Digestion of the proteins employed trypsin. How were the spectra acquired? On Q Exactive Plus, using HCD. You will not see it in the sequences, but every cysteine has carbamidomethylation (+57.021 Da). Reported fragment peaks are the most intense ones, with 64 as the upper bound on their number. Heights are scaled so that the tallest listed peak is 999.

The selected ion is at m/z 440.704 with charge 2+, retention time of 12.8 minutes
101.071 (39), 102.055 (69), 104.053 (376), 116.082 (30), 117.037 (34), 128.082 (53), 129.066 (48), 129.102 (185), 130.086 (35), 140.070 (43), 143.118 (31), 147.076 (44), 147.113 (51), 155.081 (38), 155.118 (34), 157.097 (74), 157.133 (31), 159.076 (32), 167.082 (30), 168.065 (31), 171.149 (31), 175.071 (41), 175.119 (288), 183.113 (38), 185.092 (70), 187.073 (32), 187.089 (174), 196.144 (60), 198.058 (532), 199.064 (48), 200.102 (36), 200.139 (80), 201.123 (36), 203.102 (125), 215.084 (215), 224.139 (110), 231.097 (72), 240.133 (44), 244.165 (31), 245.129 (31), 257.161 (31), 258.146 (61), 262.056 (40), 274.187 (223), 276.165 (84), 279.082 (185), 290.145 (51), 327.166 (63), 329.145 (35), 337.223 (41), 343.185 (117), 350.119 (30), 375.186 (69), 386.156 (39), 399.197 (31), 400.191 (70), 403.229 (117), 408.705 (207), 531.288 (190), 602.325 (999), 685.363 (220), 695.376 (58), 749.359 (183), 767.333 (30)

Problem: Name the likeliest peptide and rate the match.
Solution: MM(+15.99)AQEVR (confident)

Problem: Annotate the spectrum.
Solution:
y5: 602.33
imm. M: 104.05
y1: 175.12
y2: 274.19
y6-CH4SO: 685.36
b2-CH4SO: 215.08
parent-CH4SO^2+: 408.71
y4: 531.29
b2: 279.08
y6: 749.36
y6-CH4SO^2+: 343.19
y3: 403.23
imm. E: 102.06
y6^2+: 375.19
imm. Q: 101.07
internal AQ: 200.10
internal AQE: 329.15
y2-NH3: 257.16
b3: 350.12

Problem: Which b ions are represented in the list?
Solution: b2 and b3.

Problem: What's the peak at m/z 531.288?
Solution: The peak at m/z 531.288 is the ion y4, which here means the last 4 residues (QEVR), charge 1+.